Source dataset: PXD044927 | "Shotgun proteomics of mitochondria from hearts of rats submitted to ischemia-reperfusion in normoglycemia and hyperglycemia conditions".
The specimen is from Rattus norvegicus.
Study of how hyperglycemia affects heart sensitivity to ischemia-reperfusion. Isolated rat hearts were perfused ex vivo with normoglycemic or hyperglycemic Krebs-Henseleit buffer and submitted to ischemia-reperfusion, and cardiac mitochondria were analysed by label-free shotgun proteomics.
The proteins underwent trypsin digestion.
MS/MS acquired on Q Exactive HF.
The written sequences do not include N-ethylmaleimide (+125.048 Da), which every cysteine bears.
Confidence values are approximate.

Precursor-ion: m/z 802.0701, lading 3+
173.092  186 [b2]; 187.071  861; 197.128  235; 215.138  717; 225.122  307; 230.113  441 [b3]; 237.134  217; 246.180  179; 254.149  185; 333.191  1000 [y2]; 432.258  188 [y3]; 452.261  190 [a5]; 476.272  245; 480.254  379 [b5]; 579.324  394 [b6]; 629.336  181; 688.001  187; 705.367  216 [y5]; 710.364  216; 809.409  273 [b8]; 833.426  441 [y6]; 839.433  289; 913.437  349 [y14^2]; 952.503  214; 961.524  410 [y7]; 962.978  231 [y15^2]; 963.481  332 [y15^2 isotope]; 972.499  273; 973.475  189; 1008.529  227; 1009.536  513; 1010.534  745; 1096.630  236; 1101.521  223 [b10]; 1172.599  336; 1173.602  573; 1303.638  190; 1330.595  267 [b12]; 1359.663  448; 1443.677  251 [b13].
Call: TAGLHVTEYEDNLKQSWVWK [99%]
Elemental formula: C110H162N28O33 | Precursor error: +1.1 ppm | Intensity explained: 43% | Bond coverage: 12 of 19 | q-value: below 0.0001 | Organism: Rattus norvegicus | Neutral mass: 2403.188 Da